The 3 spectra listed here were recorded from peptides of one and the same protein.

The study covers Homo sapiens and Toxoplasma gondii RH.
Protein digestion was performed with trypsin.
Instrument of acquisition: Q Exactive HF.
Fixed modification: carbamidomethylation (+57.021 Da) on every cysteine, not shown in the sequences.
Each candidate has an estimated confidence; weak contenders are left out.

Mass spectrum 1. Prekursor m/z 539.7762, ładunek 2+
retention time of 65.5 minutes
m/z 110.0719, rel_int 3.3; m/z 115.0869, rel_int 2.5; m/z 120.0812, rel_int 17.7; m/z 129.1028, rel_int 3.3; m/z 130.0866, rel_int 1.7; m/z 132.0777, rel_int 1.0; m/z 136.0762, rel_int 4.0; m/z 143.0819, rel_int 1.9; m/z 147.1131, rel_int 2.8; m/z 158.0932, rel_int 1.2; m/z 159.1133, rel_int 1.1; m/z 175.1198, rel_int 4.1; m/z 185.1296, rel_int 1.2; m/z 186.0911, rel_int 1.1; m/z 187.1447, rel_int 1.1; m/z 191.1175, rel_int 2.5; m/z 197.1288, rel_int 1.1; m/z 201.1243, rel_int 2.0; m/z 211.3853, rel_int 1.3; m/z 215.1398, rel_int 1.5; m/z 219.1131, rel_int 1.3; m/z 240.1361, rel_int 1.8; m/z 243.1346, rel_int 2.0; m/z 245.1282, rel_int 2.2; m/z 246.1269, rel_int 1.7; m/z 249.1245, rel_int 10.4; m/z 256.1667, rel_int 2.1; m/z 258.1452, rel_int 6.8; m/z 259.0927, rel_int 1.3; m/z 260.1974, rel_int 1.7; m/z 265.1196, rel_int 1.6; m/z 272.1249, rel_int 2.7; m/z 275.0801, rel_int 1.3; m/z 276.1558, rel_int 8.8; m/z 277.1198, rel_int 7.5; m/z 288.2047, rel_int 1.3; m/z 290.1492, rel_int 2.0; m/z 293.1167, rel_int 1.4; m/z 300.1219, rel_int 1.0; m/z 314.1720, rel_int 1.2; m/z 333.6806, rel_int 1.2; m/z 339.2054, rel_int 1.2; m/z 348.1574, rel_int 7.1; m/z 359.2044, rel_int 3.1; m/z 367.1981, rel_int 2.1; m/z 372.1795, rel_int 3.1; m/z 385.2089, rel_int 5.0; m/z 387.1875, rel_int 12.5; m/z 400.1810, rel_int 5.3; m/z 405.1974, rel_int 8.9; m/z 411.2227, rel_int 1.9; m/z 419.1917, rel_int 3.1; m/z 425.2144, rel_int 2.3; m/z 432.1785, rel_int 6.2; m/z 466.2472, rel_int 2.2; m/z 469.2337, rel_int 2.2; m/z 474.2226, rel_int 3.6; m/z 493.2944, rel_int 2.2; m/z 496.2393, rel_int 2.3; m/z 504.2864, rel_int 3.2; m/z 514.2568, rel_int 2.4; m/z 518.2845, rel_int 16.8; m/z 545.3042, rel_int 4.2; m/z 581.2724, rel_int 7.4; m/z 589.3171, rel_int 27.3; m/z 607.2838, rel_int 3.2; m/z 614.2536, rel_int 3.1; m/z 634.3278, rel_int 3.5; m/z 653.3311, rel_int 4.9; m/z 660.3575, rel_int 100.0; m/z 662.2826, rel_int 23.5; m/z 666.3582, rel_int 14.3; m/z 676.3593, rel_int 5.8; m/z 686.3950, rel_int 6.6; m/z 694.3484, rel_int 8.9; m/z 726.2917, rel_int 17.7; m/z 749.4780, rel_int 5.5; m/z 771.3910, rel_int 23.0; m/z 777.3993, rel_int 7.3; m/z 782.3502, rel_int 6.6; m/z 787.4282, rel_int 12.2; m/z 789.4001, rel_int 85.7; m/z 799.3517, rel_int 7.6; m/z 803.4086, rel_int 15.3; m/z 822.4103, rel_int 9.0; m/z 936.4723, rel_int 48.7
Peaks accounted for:
- y6, 660.3575
- y7, 789.4001
- y8, 936.4723
- y5, 589.3171
- y7-18, 771.3910
- immonium F, 120.0812
- y4, 518.2845
- b8, 803.4086
- y3-18, 387.1875
- FE-28 internal, 249.1245
- y3, 405.1974
- y2, 276.1558
- FE internal, 277.1198
- AFE internal, 348.1574
- y2-18, 258.1452
- EAAL internal, 385.2089
- y1-18, 129.1028
- LEE internal, 372.1795
- b4, 419.1917
- y1, 147.1131
- EAA internal, 272.1249
- AF-28 internal, 191.1175
- a2, 115.0869
- AAL internal, 256.1667
- b3, 290.1492
- LE internal, 243.1346
- b2, 143.0819
- y1-17, 130.0866
- LE-28 internal, 215.1398
- AF internal, 219.1131
- EE internal, 259.0927
- AL internal, 185.1296
- ALE internal, 314.1720
Call: AAFEAALEEK
ID confidence: very strong, 99%
Other candidates: none

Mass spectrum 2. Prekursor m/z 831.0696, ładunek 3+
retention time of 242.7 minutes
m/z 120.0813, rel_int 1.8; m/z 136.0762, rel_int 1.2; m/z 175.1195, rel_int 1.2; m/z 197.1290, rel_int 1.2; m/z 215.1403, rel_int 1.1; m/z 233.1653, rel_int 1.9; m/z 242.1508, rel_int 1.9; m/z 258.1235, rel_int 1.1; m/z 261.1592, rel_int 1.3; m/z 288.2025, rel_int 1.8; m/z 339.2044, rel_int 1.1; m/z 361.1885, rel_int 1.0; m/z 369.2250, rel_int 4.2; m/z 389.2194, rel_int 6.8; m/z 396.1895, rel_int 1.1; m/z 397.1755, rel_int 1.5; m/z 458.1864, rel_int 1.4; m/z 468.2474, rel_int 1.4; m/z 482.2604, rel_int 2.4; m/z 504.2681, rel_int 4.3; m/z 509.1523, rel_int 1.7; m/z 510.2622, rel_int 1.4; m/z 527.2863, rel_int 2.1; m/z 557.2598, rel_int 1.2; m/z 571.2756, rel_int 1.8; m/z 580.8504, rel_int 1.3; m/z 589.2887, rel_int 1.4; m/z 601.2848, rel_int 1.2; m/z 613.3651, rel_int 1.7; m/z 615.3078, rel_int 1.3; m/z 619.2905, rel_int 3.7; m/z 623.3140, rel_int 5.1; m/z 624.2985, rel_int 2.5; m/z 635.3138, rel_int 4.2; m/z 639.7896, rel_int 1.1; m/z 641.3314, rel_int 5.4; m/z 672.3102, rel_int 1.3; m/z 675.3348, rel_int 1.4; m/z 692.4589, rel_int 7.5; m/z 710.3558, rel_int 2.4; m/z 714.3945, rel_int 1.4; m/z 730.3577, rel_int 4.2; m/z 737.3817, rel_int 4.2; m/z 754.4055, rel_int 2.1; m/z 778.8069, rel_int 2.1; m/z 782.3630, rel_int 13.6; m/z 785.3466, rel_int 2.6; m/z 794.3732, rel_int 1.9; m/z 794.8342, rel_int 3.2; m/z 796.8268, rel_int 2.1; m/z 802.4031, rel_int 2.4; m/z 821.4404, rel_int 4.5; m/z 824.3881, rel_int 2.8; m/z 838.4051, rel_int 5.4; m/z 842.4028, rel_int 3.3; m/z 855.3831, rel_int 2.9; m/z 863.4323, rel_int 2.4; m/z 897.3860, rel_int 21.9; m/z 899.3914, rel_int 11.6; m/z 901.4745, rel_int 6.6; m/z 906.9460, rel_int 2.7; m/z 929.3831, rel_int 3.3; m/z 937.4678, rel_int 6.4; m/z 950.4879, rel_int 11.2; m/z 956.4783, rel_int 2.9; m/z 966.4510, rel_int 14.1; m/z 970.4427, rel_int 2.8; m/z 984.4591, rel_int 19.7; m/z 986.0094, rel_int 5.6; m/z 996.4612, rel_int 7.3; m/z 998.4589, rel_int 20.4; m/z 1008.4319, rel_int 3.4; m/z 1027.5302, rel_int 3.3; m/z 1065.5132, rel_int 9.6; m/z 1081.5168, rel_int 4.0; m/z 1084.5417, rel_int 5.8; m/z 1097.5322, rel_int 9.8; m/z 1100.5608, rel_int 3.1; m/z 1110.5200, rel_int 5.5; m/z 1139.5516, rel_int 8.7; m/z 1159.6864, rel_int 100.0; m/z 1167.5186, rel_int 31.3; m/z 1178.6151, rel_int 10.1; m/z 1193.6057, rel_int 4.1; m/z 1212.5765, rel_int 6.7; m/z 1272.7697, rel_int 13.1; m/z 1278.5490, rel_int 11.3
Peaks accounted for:
- y10, 1167.5186
- y7, 897.3860
- b9, 984.4591
- b9-18, 966.4510
- y6, 782.3630
- y11-17, 1278.5490
- b11-18, 1178.6151
- b10-18, 1065.5132
- y8, 996.4612
- b6, 641.3314
- b6-18, 623.3140
- y4, 504.2681
- b7-17, 737.3817
- y5, 619.2905
- b6-17, 624.2985
- b5, 527.2863
- b7, 754.4055
- b2, 242.1508
- DYDD internal, 509.1523
- b4-17, 397.1755
- b5-17, 510.2622
- NIDD internal, 458.1864
- y5-18, 601.2848
- immonium Y, 136.0762
- b4-18, 396.1895
- y11-17(2+), 639.7896
Call: QLGDINIDDVLQGNVDYDDLEK
ID confidence: very strong, 99%
Other candidates: none

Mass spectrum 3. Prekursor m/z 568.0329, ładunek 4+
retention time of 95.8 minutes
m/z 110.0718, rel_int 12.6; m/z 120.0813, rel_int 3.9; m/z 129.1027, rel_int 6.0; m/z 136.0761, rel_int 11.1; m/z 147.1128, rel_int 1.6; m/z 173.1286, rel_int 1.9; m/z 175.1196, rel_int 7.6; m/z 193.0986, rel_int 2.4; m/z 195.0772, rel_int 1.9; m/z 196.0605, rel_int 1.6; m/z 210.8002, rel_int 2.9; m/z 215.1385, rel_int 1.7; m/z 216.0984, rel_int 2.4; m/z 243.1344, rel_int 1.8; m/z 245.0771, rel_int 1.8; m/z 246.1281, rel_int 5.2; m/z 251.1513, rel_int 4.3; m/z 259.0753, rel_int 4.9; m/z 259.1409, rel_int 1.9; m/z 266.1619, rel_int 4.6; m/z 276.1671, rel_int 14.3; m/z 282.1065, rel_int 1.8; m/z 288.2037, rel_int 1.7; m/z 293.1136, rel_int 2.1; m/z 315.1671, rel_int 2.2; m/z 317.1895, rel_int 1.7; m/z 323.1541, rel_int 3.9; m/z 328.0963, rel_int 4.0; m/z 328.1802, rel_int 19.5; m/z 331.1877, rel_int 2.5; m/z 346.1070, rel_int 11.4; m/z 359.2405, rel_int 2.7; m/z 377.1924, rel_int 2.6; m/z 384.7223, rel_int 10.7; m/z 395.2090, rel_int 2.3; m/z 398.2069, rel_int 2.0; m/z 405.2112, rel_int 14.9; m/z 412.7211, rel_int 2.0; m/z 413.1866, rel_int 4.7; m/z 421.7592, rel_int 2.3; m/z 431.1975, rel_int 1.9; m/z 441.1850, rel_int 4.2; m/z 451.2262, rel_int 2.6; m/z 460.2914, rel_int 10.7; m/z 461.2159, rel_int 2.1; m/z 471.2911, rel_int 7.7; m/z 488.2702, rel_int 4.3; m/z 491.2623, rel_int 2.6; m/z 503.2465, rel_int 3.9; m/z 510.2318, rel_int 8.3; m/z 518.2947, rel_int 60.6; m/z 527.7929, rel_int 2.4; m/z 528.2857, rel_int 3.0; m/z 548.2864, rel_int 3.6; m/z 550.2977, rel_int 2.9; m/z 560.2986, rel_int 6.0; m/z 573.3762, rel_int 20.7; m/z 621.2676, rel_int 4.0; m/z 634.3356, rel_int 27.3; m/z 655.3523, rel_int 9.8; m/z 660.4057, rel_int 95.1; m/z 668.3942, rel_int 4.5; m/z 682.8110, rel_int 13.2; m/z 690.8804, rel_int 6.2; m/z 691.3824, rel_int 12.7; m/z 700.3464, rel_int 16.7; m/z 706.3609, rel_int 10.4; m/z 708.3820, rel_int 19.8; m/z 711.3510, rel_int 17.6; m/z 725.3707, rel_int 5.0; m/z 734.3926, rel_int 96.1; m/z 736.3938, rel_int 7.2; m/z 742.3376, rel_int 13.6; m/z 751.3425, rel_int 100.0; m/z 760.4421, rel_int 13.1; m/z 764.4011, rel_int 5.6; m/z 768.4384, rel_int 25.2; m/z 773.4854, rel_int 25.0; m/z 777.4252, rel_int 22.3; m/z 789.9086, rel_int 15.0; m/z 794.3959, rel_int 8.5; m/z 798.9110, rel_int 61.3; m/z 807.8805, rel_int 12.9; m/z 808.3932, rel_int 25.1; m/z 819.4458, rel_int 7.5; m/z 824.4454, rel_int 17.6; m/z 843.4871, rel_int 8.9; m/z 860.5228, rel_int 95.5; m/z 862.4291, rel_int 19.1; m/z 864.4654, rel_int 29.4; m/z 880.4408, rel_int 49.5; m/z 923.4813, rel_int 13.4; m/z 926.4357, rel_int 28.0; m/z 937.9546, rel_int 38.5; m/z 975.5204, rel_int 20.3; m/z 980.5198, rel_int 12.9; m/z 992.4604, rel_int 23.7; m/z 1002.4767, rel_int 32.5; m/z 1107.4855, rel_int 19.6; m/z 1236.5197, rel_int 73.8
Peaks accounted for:
- b12(2+), 751.3425
- y12(2+), 734.3926
- y13(2+), 798.9110
- y4, 518.2947
- y14(2+), 880.4408
- y15(2+), 937.9546
- y16(2+), 1002.4767
- y10(2+), 634.3356
- y6, 768.4384
- y5(2+), 328.1802
- y17(3+), 711.3510
- y13-18(2+), 789.9086
- y3, 405.2112
- y2, 276.1671
- b12-18(2+), 742.3376
- b13(2+), 807.8805
- y8, 980.5198
- immonium H, 110.0718
- immonium Y, 136.0761
- y6(2+), 384.7223
- y5, 655.3523
- b4, 510.2318
- y1, 175.1196
- y11(2+), 690.8804
- y9-17(2+), 560.2986
- b2, 266.1619
- LH internal, 251.1513
- b3-18, 377.1924
- b3, 395.2090
- YE internal, 293.1136
- y2-17, 259.1409
- ED internal, 245.0771
- LE internal, 243.1344
- LE-28 internal, 215.1385
Call: HKEDYESLMRPDLHLETR
ID confidence: very strong, 99%
Other candidates: none

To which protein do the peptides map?
Eukaryotic translation initiation factor 3 subunit 10, putative (BN1205_047740, B9PUT9, Toxoplasma gondii).

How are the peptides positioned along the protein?
HKEDYESLMRPDLHLETR (226-243), QLGDINIDDVLQGNVDYDDLEK (689-710), AAFEAALEEK (777-786).

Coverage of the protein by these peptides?
The coverage comes to 50 of 1033 residues, or 5%.